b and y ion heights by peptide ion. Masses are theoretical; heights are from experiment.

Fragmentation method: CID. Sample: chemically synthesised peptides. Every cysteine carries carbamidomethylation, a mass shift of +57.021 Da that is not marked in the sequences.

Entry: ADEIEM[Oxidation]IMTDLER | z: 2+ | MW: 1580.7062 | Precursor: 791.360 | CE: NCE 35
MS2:
<304.162, 138> <y2>
<316.114, 101> <b3>
<417.246, 137> <y3>
<429.198, 97> <b4>
<439.226, 8> <y7^2>
<512.744, 20> <y8^2>
<532.273, 370> <y4>
<558.241, 105> <b5>
<577.265, 37> <y9^2>
<633.320, 759> <y5>
<698.328, 88> <y11^2>
<705.276, 200> <b6>
<755.842, 42> <y12^2>
<764.361, 999> <y6>
<818.360, 402> <b7>
<877.445, 370> <y7>
<949.401, 420> <b8>
<1024.480, 418> <y8>
<1050.448, 210> <b9>
<1153.523, 581> <y9>
<1165.475, 109> <b10>
<1266.607, 90> <y10>
<1278.559, 147> <b11>
<1395.649, 7> <y11>
<1407.602, 144> <b12>

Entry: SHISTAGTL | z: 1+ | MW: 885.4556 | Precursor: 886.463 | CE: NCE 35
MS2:
<290.171, 12> <y3>
<338.182, 263> <b3>
<361.208, 13> <y4>
<425.214, 142> <b4>
<462.256, 18> <y5>
<526.262, 79> <b5>
<549.288, 108> <y6>
<597.299, 466> <b6>
<654.321, 377> <b7>
<662.372, 155> <y7>
<755.368, 999> <b8>
<799.431, 22> <y8>

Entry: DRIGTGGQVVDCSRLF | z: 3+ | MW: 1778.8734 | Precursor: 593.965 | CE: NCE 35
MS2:
<166.086, 2> <y1>
<193.113, 1> <b3^2>
<218.139, 1> <y3^2>
<272.135, 6> <b2>
<272.148, 6> <b5^2>
<279.170, 58> <y2>
<329.169, 11> <b7^2>
<341.671, 14> <y5^2>
<385.219, 11> <b3>
<393.199, 32> <b8^2>
<399.184, 36> <y6^2>
<435.271, 44> <y3>
<442.241, 5> <b4>
<442.733, 151> <b9^2>
<492.267, 186> <b10^2>
<498.253, 33> <y8^2>
<522.303, 60> <y4>
<543.289, 12> <b5>
<549.781, 97> <b11^2>
<562.282, 24> <y9^2>
<600.310, 8> <b6>
<619.303, 9> <y11^2>
<629.796, 49> <b12^2>
<657.331, 8> <b7>
<669.827, 4> <y12^2>
<673.312, 30> <b13^2>
<682.334, 62> <y5>
<698.338, 9> <y13^2>
<751.362, 533> <b14^2>
<754.880, 11> <y14^2>
<785.390, 62> <b8>
<797.361, 223> <y6>
<807.904, 999> <b15^2>
<832.930, 3> <y15^2>
<884.458, 81> <b9>
<896.429, 106> <y7>
<983.527, 20> <b10>
<995.498, 13> <y8>
<1098.554, 5> <b11>
<1123.556, 1> <y9>
<1180.578, 1> <y10>
<1258.584, 1> <b12>

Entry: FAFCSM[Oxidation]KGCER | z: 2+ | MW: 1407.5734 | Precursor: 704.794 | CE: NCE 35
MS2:
<219.113, 57> <b2>
<304.162, 64> <y2>
<325.158, 12> <y5^2>
<366.181, 102> <b3>
<398.676, 11> <y6^2>
<442.192, 43> <y7^2>
<464.192, 103> <y3>
<473.202, 9> <b8^2>
<521.214, 773> <y4>
<522.207, 387> <y8^2>
<526.212, 71> <b4>
<553.217, 10> <b9^2>
<595.741, 999> <y9^2>
<613.244, 50> <b5>
<617.738, 21> <b10^2>
<631.260, 373> <y10^2>
<649.309, 314> <y5>
<760.279, 47> <b6>
<796.344, 129> <y6>
<883.376, 417> <y7>
<888.374, 99> <b7>
<945.396, 37> <b8>
<1043.407, 236> <y8>
<1105.426, 34> <b9>
<1190.475, 119> <y9>
<1234.469, 112> <b10>
<1261.512, 10> <y10>

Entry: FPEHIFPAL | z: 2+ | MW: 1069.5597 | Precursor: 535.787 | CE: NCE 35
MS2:
<203.139, 42> <y2>
<245.128, 37> <b2>
<256.119, 1> <b4^2>
<300.192, 678> <y3>
<374.171, 17> <b3>
<386.195, 27> <b6^2>
<413.727, 91> <y7^2>
<434.721, 188> <b7^2>
<447.260, 298> <y4>
<462.253, 70> <y8^2>
<470.240, 816> <b8^2>
<511.230, 55> <b4>
<560.344, 19> <y5>
<624.314, 280> <b5>
<697.403, 80> <y6>
<771.382, 999> <b6>
<826.446, 71> <y7>
<868.435, 18> <b7>
<923.499, 19> <y8>
<939.472, 300> <b8>

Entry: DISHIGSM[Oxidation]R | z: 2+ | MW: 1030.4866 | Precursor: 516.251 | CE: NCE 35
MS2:
<175.119, 29> <y1>
<227.108, 5> <b4^2>
<229.118, 45> <b2>
<290.150, 2> <y5^2>
<312.161, 1> <b6^2>
<316.150, 21> <b3>
<322.154, 15> <y2>
<358.679, 322> <y6^2>
<402.195, 999> <y7^2>
<409.186, 57> <y3>
<429.195, 2> <b8^2>
<453.209, 270> <b4>
<458.737, 249> <y8^2>
<466.208, 757> <y4>
<566.293, 331> <b5>
<579.292, 421> <y5>
<623.315, 43> <b6>
<710.347, 11> <b7>
<716.351, 99> <y6>
<803.383, 172> <y7>
<857.382, 13> <b8>

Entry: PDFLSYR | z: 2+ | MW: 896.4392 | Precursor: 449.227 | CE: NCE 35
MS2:
<175.119, 25> <y1>
<213.087, 469> <b2>
<338.182, 70> <y2>
<343.187, 8> <y5^2>
<360.155, 360> <b3>
<425.214, 578> <y3>
<473.239, 88> <b4>
<538.298, 402> <y4>
<560.271, 27> <b5>
<685.367, 999> <y5>
<723.335, 3> <b6>
<800.394, 335> <y6>

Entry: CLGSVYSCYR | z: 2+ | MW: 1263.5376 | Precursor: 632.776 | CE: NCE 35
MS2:
<274.122, 174> <b2>
<331.143, 155> <b3>
<338.182, 129> <y2>
<418.175, 136> <b4>
<424.192, 34> <y6^2>
<467.708, 79> <y7^2>
<496.219, 31> <y8^2>
<498.213, 198> <y3>
<517.244, 217> <b5>
<585.245, 456> <y4>
<680.307, 81> <b6>
<748.308, 999> <y5>
<767.339, 91> <b7>
<847.377, 303> <y6>
<927.370, 38> <b8>
<934.409, 223> <y7>
<991.430, 820> <y8>
<1090.433, 105> <b9>
<1104.514, 28> <y9>